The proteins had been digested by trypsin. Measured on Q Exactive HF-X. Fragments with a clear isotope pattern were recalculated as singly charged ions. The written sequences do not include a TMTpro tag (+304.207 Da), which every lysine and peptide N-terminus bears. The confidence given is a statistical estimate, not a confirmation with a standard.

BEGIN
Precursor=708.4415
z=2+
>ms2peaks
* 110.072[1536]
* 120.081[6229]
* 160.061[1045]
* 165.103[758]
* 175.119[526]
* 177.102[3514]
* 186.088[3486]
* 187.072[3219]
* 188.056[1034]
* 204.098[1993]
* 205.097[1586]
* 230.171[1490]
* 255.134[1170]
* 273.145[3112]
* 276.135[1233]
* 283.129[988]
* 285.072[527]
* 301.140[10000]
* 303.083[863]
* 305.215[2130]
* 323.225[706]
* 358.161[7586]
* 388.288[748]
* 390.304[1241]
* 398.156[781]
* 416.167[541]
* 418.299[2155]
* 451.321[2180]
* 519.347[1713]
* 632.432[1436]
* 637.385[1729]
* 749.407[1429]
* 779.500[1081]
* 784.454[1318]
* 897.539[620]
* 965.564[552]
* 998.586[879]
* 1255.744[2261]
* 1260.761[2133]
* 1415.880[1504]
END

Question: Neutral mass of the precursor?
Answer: 1414.868 Da; that is (m/z − 1.00728) times 2.

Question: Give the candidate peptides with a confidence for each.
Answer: LTLFGEK 0.98

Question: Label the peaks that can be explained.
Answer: y1 at 451.32 | y3 at 637.39 | y4 at 784.45 | y5 at 897.54 | y6 at 998.59 | b1 at 418.30 | b2 at 519.35 | b3 at 632.43 | b4 at 779.50 | b6 at 965.56 | a1 at 390.30 | parent at 1415.88 | imm. F at 120.08 | cleaved tag at 305.22

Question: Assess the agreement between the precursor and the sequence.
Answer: The computed m/z is 708.4413; the error is therefore +0.2 ppm.